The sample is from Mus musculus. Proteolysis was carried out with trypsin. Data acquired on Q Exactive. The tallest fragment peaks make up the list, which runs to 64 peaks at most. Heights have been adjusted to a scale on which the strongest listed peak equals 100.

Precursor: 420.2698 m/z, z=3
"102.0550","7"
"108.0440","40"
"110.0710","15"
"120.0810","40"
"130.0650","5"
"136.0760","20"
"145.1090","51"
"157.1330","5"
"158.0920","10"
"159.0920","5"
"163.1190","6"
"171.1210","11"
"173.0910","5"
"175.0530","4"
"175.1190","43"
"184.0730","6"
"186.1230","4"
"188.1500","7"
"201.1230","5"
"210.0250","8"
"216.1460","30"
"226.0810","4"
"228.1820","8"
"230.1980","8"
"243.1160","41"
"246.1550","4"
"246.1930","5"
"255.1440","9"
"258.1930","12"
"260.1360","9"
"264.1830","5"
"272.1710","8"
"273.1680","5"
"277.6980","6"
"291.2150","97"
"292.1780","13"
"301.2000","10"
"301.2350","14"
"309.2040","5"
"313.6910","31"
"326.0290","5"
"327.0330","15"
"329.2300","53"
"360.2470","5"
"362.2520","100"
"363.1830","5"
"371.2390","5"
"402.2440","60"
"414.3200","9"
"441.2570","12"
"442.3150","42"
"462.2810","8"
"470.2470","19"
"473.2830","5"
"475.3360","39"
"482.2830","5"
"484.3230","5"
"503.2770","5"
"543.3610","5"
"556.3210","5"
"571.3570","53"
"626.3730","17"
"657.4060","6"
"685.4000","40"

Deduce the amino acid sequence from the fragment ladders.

The precursor ion (m/z 420.2698, charge 3+) has a neutral mass of 1257.788 Da.

Here is the y series, read from the C-terminus and starting from water plus a proton (19.018):
y1 291.2150: +272.1972 = K(+144.10)
y2 362.2520: +71.0370 = A
y3 475.3360: +113.0840 = L/I
Delta mass, final y ion to intact peptide (MH+): 783.46 = an unread stretch

b series, read from the N-terminus, beginning at a proton (1.007):
b1 216.1460: +215.1387 = A with the terminal +144.10
b2 329.2300: +113.0840 = L/I
b3 442.3150: +113.0850 = L/I
b4 571.3570: +129.0420 = E
b5 685.4000: +114.0430 = N

From b 685.4000, y 475.3360 and the neutral mass: 99.07 = V

The assignment is (itraq4)-AILENVLAK(itraq4), and calculation gives its mass as 1257.790 Da. The steps do not tell L from I, so the letters chosen there are not shown by the ladders.

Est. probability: 0.99
Peak assignments:
Imm-E 102.06
intact tag 145.11
a1 188.15
b1 216.15
y6(3+) 273.17
y1 291.22
a2 301.24
b2 329.23
y2 362.25
a3 414.32
b3 442.32
y3 475.34
a4 543.36
b4 571.36
a5 657.41
b5 685.40